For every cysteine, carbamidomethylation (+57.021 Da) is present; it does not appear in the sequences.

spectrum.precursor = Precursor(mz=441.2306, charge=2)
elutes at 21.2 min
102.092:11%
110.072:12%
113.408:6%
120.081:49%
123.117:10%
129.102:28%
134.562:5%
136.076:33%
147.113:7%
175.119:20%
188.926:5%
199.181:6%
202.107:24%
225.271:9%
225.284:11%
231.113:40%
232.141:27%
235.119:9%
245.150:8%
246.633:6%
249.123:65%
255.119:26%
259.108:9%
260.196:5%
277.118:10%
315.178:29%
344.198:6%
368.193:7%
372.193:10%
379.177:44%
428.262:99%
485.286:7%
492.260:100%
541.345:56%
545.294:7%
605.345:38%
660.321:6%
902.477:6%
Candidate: EFILM[Oxidation]GR 0.99
Modifications: oxidation on M5
Molecular formula: C39H64N10O11S
Mass error: -1.2 ppm
Matched intensity: 66%
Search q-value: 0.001
Protein's organism: Mus musculus
Neutral mass: 880.447 Da
Order taken from the database: E1-F2
What each peak is: 120.08 = F immonium; 175.12 = y1; 232.14 = y2; 246.63 = y4 2+; 249.12 = a2; 259.11 = b2-H2O; 277.12 = b2; 315.18 = y3-CH4SO; 368.19 = y6-NH3 2+; 372.19 = b3-H2O; 379.18 = y3; 428.26 = y4-CH4SO; 492.26 = y4; 541.35 = y5-CH4SO; 605.35 = y5

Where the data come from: Source species: Mus musculus. Biotinylated probe pulldowns from NIH3T3 cell lysates; on-bead reduction, alkylation and trypsin digestion; C18 stage-tip desalting; TMT6/TMT10 labelling or label-free; Orbitrap Eclipse with real-time search and Q Exactive HF. The proteins had been digested by trypsin. Fragmentation type: HCD.